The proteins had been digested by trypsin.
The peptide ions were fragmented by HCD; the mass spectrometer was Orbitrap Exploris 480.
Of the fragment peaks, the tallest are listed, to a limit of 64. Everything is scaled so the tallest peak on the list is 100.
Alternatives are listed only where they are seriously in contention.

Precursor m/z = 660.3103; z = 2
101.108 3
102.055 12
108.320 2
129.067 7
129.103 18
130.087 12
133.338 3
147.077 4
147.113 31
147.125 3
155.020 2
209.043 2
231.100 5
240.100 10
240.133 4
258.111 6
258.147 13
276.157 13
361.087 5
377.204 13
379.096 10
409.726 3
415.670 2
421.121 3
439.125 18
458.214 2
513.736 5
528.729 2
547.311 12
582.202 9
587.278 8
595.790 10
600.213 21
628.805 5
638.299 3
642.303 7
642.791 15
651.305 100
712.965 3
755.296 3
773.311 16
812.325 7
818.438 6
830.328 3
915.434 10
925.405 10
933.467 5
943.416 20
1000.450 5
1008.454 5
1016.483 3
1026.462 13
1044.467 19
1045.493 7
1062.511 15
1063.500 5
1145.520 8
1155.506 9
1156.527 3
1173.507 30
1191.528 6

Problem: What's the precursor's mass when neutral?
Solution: That works out to 1318.606 Da: (m/z − 1.00728) × 2.

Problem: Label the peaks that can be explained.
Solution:
- y1, 147.113
- y2, 276.157
- y3, 377.204
- y5, 547.311
- y7, 818.438
- y7++, 409.726
- y8, 933.467
- y9, 1062.511
- y10++, 595.790
- b2, 258.111
- b6, 773.311
- b7, 830.328
- b7++, 415.670
- b8, 943.416
- b9, 1044.467
- b10, 1173.507
- y1-H2O, 129.103
- y1-NH3, 130.087
- y2-H2O, 258.147
- y9-NH3, 1045.493
- y10-NH3++, 587.278
- b2-H2O, 240.100
- b6-H2O, 755.296
- b7-H2O, 812.325
- b8-H2O, 925.405
- b9-H2O, 1026.462
- b9-H2O++, 513.736
- b10-H2O, 1155.506
- a1, 102.055
- a10, 1145.520
- parent-H2O++, 651.305
- internal-TE, 231.100
- imm. K, 101.108

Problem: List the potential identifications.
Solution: EQEDRDGLTEK
Match confidence: 0.99
Other candidates: none in contention

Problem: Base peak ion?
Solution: Peak at m/z 651.305, assigned parent-H2O++: the whole peptide after loss of water.

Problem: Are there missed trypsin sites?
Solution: The chain stayed uncut after R5, which makes 1.

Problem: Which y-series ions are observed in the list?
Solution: y1, y2, y3, y5, y7, y8, y9 and y10.

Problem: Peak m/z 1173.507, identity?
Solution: For m/z 1173.507, the assignment is b10: the first 10 residues (EQEDRDGLTE), charge 1+.